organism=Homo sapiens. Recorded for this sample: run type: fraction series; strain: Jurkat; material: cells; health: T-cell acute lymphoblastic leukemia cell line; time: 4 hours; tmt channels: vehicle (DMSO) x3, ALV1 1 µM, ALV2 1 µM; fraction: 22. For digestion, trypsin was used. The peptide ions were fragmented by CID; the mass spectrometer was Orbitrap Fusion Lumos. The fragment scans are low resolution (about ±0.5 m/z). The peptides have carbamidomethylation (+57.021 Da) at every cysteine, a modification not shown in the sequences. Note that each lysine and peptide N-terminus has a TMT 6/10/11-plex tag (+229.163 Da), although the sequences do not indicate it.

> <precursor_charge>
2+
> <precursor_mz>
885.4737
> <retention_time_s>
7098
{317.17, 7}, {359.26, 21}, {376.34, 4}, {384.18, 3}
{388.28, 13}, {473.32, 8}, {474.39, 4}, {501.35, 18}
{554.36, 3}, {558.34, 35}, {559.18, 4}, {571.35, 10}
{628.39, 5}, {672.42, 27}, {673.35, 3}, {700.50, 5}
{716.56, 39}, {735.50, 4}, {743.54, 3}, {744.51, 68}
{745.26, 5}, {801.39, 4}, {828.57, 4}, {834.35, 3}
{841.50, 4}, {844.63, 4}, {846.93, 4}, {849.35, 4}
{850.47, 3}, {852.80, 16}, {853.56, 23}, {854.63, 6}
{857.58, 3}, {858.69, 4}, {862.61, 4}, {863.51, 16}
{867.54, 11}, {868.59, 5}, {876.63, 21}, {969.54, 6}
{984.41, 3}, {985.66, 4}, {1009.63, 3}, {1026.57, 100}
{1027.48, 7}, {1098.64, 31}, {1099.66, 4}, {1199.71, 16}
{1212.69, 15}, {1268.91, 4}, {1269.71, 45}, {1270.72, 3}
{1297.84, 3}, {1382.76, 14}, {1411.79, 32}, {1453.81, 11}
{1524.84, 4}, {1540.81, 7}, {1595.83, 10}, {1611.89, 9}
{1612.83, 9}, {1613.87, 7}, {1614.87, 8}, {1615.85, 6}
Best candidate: SALGWPQETPDLAR
Match probability: 99%
Other possibilities: nothing close
Modifications: only the fixed ones; Formula: C76[13C]4H125N20[15N]O24; Calculated mass: 1768.9311 Da; Error: +1.0 ppm; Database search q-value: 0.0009; From protein: Valine--tRNA ligase, mitochondrial (VARS2, Q5ST30); Protein positions: 595-608; Taxon: Homo sapiens
Annotated peaks:
359.26: y(3)
571.35: y(5)
672.42: y(6)
801.39: y(7)
1026.57: y(9)
1212.69: y(10)
1269.71: y(11)
1382.76: y(12)
1453.81: y(13)
317.17: b(1)
388.28: b(2)
501.35: b(3)
558.34: b(4)
744.51: b(5)
841.50: b(6)
969.54: b(7)
1098.64: b(8)
1199.71: b(9)
1411.79: b(11)
1524.84: b(12)
1595.83: b(13)
554.36: y(5)-NH3
1009.63: y(9)-NH3
473.32: a(3)
716.56: a(5)
876.63: precursor-H2O(2+)
559.18: b(4) M+1
673.35: y(6) M+1
1027.48: y(9) M+1
1099.66: b(8) M+1
1270.72: y(11) M+1